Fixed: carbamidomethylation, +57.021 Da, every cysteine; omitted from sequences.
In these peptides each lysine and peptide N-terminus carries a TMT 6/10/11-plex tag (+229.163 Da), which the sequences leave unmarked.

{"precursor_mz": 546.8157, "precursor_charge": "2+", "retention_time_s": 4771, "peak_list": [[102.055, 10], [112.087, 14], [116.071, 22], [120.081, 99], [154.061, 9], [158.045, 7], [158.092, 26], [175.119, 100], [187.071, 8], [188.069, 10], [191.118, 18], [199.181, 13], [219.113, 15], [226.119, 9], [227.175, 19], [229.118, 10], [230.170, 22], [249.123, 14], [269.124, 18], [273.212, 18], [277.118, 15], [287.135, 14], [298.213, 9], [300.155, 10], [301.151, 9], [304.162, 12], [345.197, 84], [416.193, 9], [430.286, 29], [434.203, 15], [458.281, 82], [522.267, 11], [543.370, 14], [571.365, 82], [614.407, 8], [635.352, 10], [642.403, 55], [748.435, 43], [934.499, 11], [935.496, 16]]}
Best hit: DLLAFER (very high, 99%)
Chemical formula: C47[13C]4H82N11[15N]O14 | Monoisotopic mass: 1091.6178 Da | Error: -0.9 ppm | Intensity explained: 83% | Bonds covered: 6 of 6 | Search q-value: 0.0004 | Observed mass: 1091.617 Da | Order taken from the database: none
Peak labels:
175.12,y1
120.08,imm. F
345.20,b1
571.37,b3
458.28,b2
642.40,b4
748.44,y6
430.29,a2
158.09,y1-NH3
230.17,intact tag
227.18,internal-LL
191.12,internal-AF-CO
434.20,y3-NH3
277.12,internal-FE
219.11,internal-AF
543.37,a3
249.12,internal-FE-CO
287.14,y2-NH3
112.09,imm. R-NH3
199.18,internal-LL-CO
304.16,y2
522.27,y4
102.06,imm. E
635.35,y5
298.21,internal-LLA
614.41,a4

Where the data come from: The sample material stems from Drosophila melanogaster. The sample: material: whole embryos; time: 3-5 h after egg laying (post-MZT); extract: iPOND streptavidin pull-down of EdU-labelled nascent chromatin; multiplexed conditions: EdU pulse and thymidine chase replicates. The proteins underwent trypsin digestion. The fragmentation method was HCD.